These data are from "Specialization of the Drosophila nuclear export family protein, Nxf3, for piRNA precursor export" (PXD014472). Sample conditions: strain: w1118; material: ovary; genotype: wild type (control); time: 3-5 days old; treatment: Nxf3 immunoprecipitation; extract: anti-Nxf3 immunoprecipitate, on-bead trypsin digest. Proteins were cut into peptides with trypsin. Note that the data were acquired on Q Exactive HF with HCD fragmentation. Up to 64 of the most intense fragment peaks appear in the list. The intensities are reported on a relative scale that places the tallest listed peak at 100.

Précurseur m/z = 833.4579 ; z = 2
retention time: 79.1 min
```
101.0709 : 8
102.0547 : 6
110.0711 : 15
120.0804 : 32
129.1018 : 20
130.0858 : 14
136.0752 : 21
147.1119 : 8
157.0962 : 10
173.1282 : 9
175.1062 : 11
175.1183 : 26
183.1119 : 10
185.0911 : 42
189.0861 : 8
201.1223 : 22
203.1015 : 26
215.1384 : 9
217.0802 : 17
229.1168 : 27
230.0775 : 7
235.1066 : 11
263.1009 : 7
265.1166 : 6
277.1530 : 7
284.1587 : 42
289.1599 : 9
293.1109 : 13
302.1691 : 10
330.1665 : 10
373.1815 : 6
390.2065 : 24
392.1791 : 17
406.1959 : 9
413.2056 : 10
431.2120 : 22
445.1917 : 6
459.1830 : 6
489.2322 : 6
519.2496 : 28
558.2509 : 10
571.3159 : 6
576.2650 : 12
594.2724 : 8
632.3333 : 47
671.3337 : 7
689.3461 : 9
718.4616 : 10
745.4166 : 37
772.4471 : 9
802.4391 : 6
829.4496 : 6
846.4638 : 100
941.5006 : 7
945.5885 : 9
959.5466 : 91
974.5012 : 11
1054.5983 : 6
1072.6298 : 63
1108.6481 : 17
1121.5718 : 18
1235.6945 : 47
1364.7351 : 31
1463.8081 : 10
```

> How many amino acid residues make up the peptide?
It contains 14 residues.

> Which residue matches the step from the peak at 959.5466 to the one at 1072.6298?
It works out to 113.0832, which fits leucine or isoleucine (L/I) (residue mass 113.0841).

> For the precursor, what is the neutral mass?
1664.901 Da [(m/z − 1.00728) × 2].

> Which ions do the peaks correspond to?
102.0547 E immonium, 136.0752 Y immonium, 173.1282 internal TV-CO, 175.1062 a2, 175.1183 y1, 183.1119 internal TV-H2O, 185.0911 b2-H2O, 201.1223 internal TV, 203.1015 b2, 215.1384 internal IT, 229.1168 internal VE, 265.1166 internal EY-CO, 277.1530 internal YL, 284.1587 b3-H2O, 289.1599 y2, 293.1109 internal EY, 302.1691 b3, 330.1665 internal TVE, 373.1815 y3-NH3, 390.2065 y3, 392.1791 internal VEY, 406.1959 internal EYL, 413.2056 b4-H2O, 431.2120 b4, 519.2496 y4, 576.2650 b5-H2O, 594.2724 b5, 632.3333 y5, 689.3461 b6-H2O, 745.4166 y6, 846.4638 y7, 959.5466 y8, 1072.6298 y9, 1235.6945 y10, 1364.7351 y11, 1463.8081 y12

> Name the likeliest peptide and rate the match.
TTVEYLITLLETNR 99%